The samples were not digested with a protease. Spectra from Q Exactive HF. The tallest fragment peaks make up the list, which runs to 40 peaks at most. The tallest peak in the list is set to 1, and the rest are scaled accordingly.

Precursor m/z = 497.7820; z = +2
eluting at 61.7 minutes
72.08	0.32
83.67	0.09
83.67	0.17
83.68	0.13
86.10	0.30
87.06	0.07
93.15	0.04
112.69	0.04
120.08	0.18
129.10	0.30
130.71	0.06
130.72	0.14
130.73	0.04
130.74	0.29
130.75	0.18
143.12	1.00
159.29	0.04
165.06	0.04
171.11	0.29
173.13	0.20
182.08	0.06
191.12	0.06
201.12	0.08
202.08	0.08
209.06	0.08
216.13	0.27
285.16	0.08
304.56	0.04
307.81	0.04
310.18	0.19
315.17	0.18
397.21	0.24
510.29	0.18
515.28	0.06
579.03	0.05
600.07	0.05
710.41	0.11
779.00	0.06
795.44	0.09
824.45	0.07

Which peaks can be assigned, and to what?
y(1) +Y = 182.08, y(2) +K = 310.18, y(3) +S = 397.21, y(4) +I = 510.29, y(6) +SL = 710.41, y(7) +N = 824.45, b(2) +AV = 171.11, b(3) +N = 285.16, a(2) = 143.12, int. SL-CO = 173.13, int. SL = 201.12, int. NS = 202.08, int. SK = 216.13, int. NSL = 315.17, V immonium = 72.08, L/I immonium = 86.10, N immonium = 87.06

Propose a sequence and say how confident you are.
#1 AVNSLISKY (0.99)

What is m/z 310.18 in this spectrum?
Ion: y(2). m/z: 310.18. Corresponds to the last 2 residues (KY), charge 1+.

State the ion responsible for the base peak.
Peak at m/z 143.12, assigned a(2): the first 2 residues (AV), charge 1+, minus CO.

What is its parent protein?
E3 UFM1-protein ligase 1 (UFL1, O94874), residues 202 to 210.

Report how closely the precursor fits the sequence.
Theoretical m/z 497.7820; mass error 0.0 ppm.